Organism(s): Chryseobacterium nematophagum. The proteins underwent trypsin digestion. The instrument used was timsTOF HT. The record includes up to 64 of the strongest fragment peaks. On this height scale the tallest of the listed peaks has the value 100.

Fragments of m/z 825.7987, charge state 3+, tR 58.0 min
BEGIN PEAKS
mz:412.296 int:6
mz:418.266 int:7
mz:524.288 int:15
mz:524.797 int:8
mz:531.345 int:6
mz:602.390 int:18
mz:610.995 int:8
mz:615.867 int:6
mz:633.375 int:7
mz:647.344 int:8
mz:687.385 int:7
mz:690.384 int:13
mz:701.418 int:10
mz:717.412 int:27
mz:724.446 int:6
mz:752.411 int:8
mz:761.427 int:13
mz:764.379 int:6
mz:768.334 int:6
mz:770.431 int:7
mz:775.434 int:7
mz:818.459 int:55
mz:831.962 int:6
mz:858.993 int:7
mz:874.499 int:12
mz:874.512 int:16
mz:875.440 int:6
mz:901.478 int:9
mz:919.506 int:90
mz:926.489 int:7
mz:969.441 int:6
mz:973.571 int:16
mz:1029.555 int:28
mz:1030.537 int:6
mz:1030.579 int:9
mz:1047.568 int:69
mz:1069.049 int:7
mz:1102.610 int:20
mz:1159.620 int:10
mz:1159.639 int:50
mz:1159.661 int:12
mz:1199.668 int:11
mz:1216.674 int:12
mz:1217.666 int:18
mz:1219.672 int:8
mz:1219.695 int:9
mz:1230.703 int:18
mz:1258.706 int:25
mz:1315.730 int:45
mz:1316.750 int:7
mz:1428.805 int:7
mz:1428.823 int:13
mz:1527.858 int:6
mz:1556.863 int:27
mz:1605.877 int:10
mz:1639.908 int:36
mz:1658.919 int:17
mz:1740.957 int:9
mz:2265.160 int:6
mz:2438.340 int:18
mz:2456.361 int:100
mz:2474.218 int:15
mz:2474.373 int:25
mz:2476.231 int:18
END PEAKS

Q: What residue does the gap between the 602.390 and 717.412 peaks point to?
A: The gap is 115.022, which matches aspartate (D), residue mass 115.027.

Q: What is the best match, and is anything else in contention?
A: VKLAYDALVEGVGLQTTDALSAIK (prob. 99%)

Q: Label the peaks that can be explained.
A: 418.266 -> y4, 531.345 -> y5, 602.390 -> y6, 717.412 -> y7, 818.459 -> y8, 919.506 -> y9, 1047.568 -> y10, 524.288 -> y10^2+, 1217.666 -> y12, 1316.750 -> y13, 687.385 -> y14^2+, 412.296 -> b4, 690.384 -> b6, 761.427 -> b7, 874.499 -> b8, 973.571 -> b9, 1102.610 -> b10, 1159.639 -> b11, 1258.706 -> b12, 1315.730 -> b13, 1428.805 -> b14, 1556.863 -> b15, 1029.555 -> b20^2+, 1030.537 -> y10-NH3, 1199.668 -> y12-H2O, 770.431 -> b15-NH3^2+, 1639.908 -> b16-H2O, 1740.957 -> b17-H2O, 1230.703 -> a12

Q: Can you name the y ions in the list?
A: y4, y5, y6, y7, y8, y9, y10, y12, y13 and y14.

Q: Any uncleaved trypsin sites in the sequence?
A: Missed after K2; count 1.